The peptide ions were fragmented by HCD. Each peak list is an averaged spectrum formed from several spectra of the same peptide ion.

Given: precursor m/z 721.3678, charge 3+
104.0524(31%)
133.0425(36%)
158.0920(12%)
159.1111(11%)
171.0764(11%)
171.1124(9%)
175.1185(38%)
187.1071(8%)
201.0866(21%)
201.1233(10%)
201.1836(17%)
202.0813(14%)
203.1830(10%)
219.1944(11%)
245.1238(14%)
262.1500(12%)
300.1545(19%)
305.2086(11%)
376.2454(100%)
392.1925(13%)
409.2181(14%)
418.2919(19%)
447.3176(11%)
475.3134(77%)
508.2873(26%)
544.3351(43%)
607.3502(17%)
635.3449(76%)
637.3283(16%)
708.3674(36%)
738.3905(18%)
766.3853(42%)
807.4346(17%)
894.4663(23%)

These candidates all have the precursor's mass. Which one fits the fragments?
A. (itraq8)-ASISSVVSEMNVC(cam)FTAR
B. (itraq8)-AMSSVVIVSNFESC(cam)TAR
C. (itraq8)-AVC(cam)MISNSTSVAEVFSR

C
Matched b and y ions per candidate: 2 for A, 2 for B and 12 for C.

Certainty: 0.99
Ions assigned: 175.1185 (y1); 262.1500 (y2); 409.2181 (y3); 508.2873 (y4); 637.3283 (y5); 708.3674 (y6); 807.4346 (y7); 894.4663 (y8); 376.2454 (b1); 475.3134 (b2); 635.3449 (b3); 766.3853 (b4); 158.0920 (y1-NH3); 245.1238 (y2-NH3); 392.1925 (y3-NH3); 447.3176 (a2); 607.3502 (a3); 738.3905 (a4); 159.1111 (internal SV-CO); 171.1124 (internal VA); 187.1071 (internal SV); 201.0866 (internal AE); 201.1233 (internal IS); 202.0813 (internal SN); 300.1545 (internal VAE); 104.0524 (imm. M); 133.0425 (imm. C(cam)); 305.2086 (tag ion)